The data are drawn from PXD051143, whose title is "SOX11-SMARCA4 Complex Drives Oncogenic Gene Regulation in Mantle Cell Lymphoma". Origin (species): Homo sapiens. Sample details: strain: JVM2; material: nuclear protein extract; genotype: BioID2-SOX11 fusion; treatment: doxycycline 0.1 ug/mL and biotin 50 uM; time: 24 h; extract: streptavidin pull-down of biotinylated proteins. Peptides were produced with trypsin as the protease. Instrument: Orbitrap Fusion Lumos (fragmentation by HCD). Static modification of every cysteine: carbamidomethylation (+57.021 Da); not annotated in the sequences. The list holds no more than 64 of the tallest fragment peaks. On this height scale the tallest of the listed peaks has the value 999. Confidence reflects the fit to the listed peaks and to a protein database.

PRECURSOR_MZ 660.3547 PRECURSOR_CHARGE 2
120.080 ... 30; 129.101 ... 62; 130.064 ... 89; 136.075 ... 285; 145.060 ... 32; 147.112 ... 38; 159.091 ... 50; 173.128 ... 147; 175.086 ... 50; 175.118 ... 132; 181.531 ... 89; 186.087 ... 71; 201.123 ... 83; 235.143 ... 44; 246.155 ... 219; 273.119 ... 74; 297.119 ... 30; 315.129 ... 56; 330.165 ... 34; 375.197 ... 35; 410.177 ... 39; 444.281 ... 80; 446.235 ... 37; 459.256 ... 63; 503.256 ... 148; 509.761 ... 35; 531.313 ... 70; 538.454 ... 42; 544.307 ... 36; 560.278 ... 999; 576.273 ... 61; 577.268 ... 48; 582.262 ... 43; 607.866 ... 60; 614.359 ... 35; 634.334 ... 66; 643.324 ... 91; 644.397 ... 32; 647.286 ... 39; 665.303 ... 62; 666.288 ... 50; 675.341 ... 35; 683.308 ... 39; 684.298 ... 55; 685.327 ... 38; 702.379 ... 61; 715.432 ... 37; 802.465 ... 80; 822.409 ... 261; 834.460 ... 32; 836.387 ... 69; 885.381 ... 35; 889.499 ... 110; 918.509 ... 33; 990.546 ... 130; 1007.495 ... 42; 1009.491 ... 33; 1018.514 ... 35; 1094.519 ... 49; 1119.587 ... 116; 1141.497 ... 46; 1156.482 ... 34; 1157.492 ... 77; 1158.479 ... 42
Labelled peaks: 147.112 y1; 444.281 y4; 531.313 y5; 644.397 y6; 715.432 y7; 802.465 y8; 889.499 y9; 990.546 y10; 1119.587 y11; 201.123 b2; 330.165 b3; 129.101 y1-H2O; 173.128 a2
Assignment: SLETSSALSPSLK, near certain, 99%
PTMs: none; Elemental formula: C56H98N14O22; Matched intensity: 19%; Cleavages seen: 9 of 12; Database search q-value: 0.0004; Order not fixed by the main ion series: S1-L2, P10-L12